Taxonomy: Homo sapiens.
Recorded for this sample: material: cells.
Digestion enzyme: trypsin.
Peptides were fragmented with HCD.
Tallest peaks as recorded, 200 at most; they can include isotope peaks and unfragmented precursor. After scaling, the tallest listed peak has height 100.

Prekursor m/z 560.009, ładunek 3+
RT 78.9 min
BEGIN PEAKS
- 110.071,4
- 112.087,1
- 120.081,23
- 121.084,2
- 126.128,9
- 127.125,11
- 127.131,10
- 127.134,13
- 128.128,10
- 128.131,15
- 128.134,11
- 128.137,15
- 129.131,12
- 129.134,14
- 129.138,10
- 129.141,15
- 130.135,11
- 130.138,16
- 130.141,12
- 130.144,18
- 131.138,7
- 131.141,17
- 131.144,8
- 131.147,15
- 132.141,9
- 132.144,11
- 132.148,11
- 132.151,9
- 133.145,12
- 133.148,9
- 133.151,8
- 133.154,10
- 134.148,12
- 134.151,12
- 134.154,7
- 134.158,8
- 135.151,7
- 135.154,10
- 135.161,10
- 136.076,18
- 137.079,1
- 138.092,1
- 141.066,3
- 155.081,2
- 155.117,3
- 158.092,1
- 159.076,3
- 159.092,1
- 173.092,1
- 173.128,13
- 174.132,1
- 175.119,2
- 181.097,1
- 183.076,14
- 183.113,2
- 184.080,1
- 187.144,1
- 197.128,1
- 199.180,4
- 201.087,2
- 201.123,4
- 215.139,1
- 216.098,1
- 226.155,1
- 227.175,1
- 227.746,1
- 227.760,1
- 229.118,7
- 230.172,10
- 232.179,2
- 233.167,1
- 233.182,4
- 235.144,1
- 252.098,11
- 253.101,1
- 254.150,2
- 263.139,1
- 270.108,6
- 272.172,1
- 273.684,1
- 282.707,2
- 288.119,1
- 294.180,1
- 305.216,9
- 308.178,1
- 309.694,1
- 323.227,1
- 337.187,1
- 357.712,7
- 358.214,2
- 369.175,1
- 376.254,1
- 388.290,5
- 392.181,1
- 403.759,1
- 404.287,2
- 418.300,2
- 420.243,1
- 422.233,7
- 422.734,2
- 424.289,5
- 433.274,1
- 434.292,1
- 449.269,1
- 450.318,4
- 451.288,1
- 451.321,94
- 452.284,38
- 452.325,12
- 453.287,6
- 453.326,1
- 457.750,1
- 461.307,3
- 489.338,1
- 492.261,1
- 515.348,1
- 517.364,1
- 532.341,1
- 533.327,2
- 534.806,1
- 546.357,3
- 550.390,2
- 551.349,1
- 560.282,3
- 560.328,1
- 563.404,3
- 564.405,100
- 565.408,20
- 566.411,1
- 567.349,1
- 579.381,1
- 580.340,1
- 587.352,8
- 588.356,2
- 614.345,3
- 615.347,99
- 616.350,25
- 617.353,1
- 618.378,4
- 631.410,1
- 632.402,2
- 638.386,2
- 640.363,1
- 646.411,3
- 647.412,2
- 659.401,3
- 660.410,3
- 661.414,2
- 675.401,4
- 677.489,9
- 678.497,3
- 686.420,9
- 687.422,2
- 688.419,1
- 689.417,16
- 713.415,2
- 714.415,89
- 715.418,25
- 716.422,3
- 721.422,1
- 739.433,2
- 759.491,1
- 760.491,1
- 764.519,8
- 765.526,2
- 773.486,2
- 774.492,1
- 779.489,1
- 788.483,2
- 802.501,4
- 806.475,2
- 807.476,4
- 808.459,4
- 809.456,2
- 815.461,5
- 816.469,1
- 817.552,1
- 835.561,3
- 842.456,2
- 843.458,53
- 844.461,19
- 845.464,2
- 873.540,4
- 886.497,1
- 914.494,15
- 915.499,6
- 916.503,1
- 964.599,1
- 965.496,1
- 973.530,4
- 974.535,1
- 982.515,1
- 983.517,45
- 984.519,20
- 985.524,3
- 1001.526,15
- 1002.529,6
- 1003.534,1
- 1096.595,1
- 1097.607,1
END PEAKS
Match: [TMTpro]-FYVEASILK[TMTpro] 99%
PTMs: a TMTpro tag on the N-terminus and a TMTpro tag on K9; Formula: C68[13C]14H130N12[15N]4O20; Calculated mass: 1676.9998 Da; Matched intensity: 86%; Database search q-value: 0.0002; Protein match: VPS35 endosomal protein-sorting factor-like (VPS35L, Q7Z3J2); Protein positions: 294-302; Species: Homo sapiens; Order not fixed by the main ion series: none
Fragment assignments:
y1	451.321
y2	564.405
y2^2	282.707
y3	677.489
y4	764.519
y5	835.561
y6	964.599
y7^2	532.341
b1	452.284
b2	615.347
b3	714.415
b4	843.458
b5	914.494
b6	1001.526
y1-17	434.292
y5-18	817.552
b6-18	983.517
b7-18	1096.595
a1	424.289
a2	587.352
a3	686.420
a4	815.461
a5	886.497
a6	973.530
AS-18 internal	141.066
AS internal	159.076
EA-28 internal	173.092
SI-28 internal	173.128
EA-18 internal	183.076
SI-18 internal	183.113
IL-28 internal	199.180
EA internal	201.087
SI internal	201.123
IL internal	227.175
VE internal	229.118
YV-28 internal	235.144
YV internal	263.139
EAS-18 internal	270.108
EAS internal	288.119
YVE internal	392.181
immonium F	120.081
immonium Y	136.076
tag ion	305.216
reporter ion	126.128
reporter ion	127.125
reporter ion	127.131
reporter ion	127.134
reporter ion	128.128
reporter ion	128.131
reporter ion	128.134
reporter ion	128.137
reporter ion	129.131
reporter ion	129.134
reporter ion	129.138
reporter ion	129.141
reporter ion	130.135
reporter ion	130.138
reporter ion	130.141
reporter ion	130.144
reporter ion	131.138
reporter ion	131.141
reporter ion	131.144
reporter ion	131.147
reporter ion	132.141
reporter ion	132.144
reporter ion	132.148
reporter ion	132.151
reporter ion	133.145
reporter ion	133.148
reporter ion	133.151
reporter ion	133.154
reporter ion	134.148
reporter ion	134.151
reporter ion	134.154
reporter ion	134.158
reporter ion	135.151
reporter ion	135.154
reporter ion	135.161
immonium F isotope	121.084
immonium Y isotope	137.079
SI-28 internal isotope	174.132
EA-18 internal isotope	184.080
y1 isotope	452.325
b1 isotope	453.287
y1 2nd isotope	453.326
y2 isotope	565.408
y2 2nd isotope	566.411
a2 isotope	588.356
b2 isotope	616.350
b2 2nd isotope	617.353
y3 isotope	678.497
a3 isotope	687.422
b3 isotope	715.418
b3 2nd isotope	716.422
y4 isotope	765.526
a4 isotope	816.469
b4 isotope	844.461
b4 2nd isotope	845.464
b5 isotope	915.499
b5 2nd isotope	916.503
a6 isotope	974.535
b6-18 isotope	984.519
b6-18 2nd isotope	985.524
b6 isotope	1002.529
b6 2nd isotope	1003.534
b7-18 isotope	1097.607